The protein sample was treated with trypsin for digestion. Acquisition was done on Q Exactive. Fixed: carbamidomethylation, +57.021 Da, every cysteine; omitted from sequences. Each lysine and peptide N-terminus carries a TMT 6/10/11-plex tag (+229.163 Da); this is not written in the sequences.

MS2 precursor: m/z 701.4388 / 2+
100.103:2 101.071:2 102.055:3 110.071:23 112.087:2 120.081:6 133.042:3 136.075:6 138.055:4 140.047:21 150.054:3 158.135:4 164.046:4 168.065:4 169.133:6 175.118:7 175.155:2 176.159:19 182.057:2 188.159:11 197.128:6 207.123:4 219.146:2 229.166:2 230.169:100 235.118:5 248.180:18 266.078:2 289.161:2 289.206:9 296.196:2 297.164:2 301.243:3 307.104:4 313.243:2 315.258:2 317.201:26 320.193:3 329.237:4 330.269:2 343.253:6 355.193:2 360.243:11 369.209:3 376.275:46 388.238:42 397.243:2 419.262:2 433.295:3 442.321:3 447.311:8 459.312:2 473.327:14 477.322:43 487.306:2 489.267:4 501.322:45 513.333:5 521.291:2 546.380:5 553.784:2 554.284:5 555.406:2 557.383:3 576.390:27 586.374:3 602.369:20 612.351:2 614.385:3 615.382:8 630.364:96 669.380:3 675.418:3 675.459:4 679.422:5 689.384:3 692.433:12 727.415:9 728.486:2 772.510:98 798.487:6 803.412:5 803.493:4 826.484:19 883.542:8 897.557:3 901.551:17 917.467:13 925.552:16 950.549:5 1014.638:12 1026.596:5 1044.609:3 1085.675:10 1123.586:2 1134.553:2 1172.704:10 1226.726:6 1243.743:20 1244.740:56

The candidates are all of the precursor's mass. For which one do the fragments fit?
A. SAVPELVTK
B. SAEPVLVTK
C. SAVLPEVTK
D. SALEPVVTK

Best fit: D

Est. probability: 99%
Labelled peaks: 376.275 [y1+], 477.322 [y2+], 576.390 [y3+], 675.459 [y4+], 772.510 [y5+], 901.551 [y6+], 1014.638 [y7+], 1085.675 [y8+], 317.201 [b1+], 388.238 [b2+], 501.322 [b3+], 630.364 [b4+], 727.415 [b5+], 826.484 [b6+], 925.552 [b7+], 1026.596 [b8+], 459.312 [y2-H2O+], 883.542 [y6-H2O+], 612.351 [b4-H2O+], 289.206 [a1+], 360.243 [a2+], 473.327 [a3+], 602.369 [a4+], 798.487 [a6+], 897.557 [a7+], 692.433 [precursor-H2O++], 169.133 [int. PV-CO], 197.128 [int. PV], 296.196 [int. PVV], 397.243 [int. PVVT], 102.055 [Imm-E], 230.169 [tag ion]